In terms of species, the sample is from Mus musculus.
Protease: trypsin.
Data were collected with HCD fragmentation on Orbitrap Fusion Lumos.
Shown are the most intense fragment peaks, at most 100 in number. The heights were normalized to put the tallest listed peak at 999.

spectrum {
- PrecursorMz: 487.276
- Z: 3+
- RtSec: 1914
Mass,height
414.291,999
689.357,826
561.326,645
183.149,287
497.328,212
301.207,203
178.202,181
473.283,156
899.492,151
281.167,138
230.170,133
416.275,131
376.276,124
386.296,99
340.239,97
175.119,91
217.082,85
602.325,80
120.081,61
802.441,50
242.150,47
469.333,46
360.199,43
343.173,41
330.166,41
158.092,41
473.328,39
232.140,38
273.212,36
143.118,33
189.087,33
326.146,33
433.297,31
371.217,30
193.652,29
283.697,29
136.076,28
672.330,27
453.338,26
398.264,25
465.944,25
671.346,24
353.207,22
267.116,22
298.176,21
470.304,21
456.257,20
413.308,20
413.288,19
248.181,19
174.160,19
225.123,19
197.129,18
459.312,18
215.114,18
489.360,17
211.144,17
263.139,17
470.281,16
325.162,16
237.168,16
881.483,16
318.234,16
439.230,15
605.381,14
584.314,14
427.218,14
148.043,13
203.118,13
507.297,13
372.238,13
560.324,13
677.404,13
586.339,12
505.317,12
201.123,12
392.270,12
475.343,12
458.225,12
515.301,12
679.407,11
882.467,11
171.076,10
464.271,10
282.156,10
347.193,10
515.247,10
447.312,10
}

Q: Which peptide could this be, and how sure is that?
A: (tmt)-AIM(ox)PISELQGR (prob. 99%)

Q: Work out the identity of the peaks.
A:
158.092	y1-NH3
175.119	y1
183.149	internal PI-CO
189.087	internal SE-CO
201.123	internal IS
211.144	internal PI
215.114	y2-NH3
217.082	internal SE
230.170	cleaved tag
232.140	y2
242.150	internal LQ
273.212	a1
298.176	internal PIS
301.207	b1
330.166	internal ISE
343.173	y3-NH3
360.199	y3
386.296	a2
414.291	b2
427.218	internal PISE
456.257	y4-NH3
458.225	internal SELQ
465.944	precursor-CH4SO+++
473.283	y4
497.328	b3-CH4SO
561.326	b3
584.314	y5-H2O
602.325	y5
671.346	y6-H2O
672.330	y6-NH3
689.357	y6
802.441	y7
881.483	y8-H2O
882.467	y8-NH3
899.492	y8

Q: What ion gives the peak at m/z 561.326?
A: It is b3 at m/z 561.326: the first 3 residues (AIM), charge 1+.